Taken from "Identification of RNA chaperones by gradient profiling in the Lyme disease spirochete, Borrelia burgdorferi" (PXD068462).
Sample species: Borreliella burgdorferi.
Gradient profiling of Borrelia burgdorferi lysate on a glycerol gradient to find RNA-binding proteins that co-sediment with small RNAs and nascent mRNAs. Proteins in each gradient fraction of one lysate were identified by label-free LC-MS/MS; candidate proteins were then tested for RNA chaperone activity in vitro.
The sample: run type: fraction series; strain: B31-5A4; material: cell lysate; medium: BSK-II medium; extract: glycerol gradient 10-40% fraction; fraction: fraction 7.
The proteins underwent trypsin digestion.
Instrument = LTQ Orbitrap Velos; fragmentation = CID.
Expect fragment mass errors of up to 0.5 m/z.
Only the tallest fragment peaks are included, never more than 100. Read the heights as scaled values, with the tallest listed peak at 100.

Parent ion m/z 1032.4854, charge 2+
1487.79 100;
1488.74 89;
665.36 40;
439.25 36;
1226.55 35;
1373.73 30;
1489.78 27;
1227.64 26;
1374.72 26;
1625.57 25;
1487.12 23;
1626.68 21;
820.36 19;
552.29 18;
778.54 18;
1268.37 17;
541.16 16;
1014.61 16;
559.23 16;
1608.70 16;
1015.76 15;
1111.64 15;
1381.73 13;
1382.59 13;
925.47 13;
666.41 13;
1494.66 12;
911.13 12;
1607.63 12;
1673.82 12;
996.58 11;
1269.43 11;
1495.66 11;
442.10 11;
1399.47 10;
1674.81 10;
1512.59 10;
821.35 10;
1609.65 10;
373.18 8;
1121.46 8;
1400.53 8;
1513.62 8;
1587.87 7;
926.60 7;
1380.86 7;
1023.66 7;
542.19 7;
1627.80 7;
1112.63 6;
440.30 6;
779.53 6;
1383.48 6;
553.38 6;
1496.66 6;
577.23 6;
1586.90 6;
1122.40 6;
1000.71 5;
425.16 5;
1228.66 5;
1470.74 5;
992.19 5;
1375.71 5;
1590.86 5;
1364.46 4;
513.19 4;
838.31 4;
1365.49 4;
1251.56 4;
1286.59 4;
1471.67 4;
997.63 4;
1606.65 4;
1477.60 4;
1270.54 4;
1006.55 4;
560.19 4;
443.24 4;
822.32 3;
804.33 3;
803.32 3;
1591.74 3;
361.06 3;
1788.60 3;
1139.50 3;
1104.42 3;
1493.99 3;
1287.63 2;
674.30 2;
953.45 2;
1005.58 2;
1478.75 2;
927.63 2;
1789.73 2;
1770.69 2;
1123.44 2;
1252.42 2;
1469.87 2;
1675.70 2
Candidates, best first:
- ENM[+15.9949]SVNFDDAFILIYEK | high
Mods: oxidation on M3; Monoisotopic mass: 2062.9558 Da; Error: +0.2 ppm; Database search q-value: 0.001; From protein: Chaperonin GroEL (groEL, P0C923); Taxon: Borreliella burgdorferi; Measured neutral mass: 2062.956 Da; Order not fixed by the main ion series: E1-N2, Y15-K17
What each peak is:
ion	m/z
y12	1487.79
y12 M+1	1488.74
y5	665.36
y3	439.25
y10	1226.55
y11	1373.73
y10 M+1	1227.64
y11 M+1	1374.72
b7-18	820.36
y4	552.29
y6	778.54
b5-18	559.23
b14-17	1608.70
y9	1111.64
y7	925.47
y5 M+1	666.41
b13-18	1494.66
y15^2	911.13
y14	1673.82
y8	996.58
b12	1399.47
y14 M+1	1674.81
b13	1512.59
b14-17 M+1	1609.65
b3-18	373.18
b10-18	1121.46
b12 M+1	1400.53
b13 M+1	1513.62
y7 M+1	926.60
precursor-18^2	1023.66
y9 M+1	1112.63
y3 M+1	440.30
y6 M+1	779.53
y4 M+1	553.38
b5	577.23
y13	1586.90
y12-17	1470.74
b7	838.31
b11	1286.59
y12-17 M+1	1471.67
y8 M+1	997.63
b10	1139.50
b11 M+1	1287.63
b6-17	674.30
b8	953.45